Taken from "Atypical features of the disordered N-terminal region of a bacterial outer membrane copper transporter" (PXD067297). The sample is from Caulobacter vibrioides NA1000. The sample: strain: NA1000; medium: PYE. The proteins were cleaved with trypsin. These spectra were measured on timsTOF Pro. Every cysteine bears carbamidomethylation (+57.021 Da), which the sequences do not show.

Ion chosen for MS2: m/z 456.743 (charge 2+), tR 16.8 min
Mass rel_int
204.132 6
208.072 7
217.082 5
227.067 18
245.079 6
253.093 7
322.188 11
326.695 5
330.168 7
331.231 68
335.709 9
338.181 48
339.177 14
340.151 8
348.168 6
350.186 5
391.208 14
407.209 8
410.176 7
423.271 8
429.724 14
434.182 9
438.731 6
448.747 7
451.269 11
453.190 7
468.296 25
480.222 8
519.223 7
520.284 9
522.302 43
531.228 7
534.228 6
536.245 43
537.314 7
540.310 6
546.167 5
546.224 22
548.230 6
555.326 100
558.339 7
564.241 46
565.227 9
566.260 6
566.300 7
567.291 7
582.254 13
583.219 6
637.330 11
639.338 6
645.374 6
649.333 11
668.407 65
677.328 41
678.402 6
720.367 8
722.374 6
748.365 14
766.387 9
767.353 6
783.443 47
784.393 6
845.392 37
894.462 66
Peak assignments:
217.08: a2
227.07: b2-H2O
245.08: b2
322.19: int HLA
330.17: a3
331.23: y3
338.18: int LSH
340.15: b3-H2O
348.17: b6²⁺
451.27: y4-NH3
468.30: y4
537.31: y5-H2O
555.33: y5
564.24: b5-H2O
582.25: b5
668.41: y6
677.33: b6-H2O
748.37: b7-H2O
766.39: b7
783.44: y7
Plausible peptides:
* EDLSHLAK, near certain, 99%
Mods: none
Chemical formula: C39H65N11O14
Monoisotopic mass: 911.4712 Da
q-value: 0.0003
From protein: Glycosyltransferase (CCNA_00466, A0A0H3C5G9)
Taxon: Caulobacter vibrioides
Neutral mass: 911.471 Da